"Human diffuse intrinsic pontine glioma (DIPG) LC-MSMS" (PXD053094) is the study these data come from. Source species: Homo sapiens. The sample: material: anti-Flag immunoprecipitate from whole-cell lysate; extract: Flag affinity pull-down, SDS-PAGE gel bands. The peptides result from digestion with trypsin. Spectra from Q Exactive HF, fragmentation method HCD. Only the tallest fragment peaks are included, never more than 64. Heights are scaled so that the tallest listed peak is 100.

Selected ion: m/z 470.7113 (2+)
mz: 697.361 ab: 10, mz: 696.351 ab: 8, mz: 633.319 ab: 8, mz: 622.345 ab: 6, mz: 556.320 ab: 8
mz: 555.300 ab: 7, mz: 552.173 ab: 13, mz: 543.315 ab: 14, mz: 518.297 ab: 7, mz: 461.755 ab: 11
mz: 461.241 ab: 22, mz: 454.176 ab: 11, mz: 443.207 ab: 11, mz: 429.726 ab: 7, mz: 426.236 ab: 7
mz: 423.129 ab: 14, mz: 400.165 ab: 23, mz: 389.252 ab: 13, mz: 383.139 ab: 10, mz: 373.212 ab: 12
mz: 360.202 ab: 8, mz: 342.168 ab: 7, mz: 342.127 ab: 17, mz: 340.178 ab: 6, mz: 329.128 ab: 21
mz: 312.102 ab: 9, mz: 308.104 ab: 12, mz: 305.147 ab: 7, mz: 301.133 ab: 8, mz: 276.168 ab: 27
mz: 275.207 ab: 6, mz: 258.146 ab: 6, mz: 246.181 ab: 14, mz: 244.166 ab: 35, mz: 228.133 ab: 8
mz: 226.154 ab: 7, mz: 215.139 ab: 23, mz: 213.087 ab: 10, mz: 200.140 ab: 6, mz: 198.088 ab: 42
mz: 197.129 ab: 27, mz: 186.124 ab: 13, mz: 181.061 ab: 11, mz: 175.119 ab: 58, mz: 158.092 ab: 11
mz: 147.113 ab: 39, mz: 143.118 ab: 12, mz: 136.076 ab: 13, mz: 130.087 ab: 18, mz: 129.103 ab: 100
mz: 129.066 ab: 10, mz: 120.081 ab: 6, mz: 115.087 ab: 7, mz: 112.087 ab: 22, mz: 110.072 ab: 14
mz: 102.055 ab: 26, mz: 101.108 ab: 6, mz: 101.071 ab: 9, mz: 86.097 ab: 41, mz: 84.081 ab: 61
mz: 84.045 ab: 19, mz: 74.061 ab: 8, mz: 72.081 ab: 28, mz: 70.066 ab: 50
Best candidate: RC[+47.9847]DELTR [strong, 85%]
Modified residues: trioxidation on C2
Calculated mass: 939.4080 Da
Taxon: Homo sapiens
Observed mass: 939.408 Da
Fragment annotation:
74.061,imm. T
84.045,imm. E-H2O
86.097,imm. L/I
102.055,imm. E
112.087,imm. R-NH3
158.092,y1-NH3
175.119,y1
276.168,y2
308.104,b2
389.252,y3
423.129,b3
518.297,y4
552.173,b4
633.319,y5